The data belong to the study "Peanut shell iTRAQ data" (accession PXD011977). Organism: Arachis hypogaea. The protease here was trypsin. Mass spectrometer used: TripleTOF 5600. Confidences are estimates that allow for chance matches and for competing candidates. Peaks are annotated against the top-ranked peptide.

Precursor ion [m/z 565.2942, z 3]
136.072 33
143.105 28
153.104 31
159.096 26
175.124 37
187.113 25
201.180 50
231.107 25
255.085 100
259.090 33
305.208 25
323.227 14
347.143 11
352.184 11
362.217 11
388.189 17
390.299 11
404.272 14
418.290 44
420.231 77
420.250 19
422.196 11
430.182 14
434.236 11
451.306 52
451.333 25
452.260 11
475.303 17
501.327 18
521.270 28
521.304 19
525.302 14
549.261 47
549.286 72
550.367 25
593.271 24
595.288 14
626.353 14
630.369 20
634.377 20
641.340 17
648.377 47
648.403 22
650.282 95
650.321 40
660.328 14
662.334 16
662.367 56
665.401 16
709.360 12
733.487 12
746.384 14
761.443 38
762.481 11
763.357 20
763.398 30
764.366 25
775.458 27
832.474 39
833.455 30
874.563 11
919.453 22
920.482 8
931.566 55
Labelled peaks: 388.189 -> y3-NH3, 420.231 -> b1, 549.286 -> b2, 593.271 -> y5, 634.377 -> a3, 650.282 -> y6, 662.367 -> b3, 775.458 -> b4, 832.474 -> b5, 919.453 -> y9
Possible sequences:
1. (itraq8)-DEILGVIGGMTER, 0.99
Precursor error: -24.5 ppm | Intensity explained: 25% | Bond coverage: 7 of 12 | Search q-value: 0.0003 | Observed mass: 1692.861 Da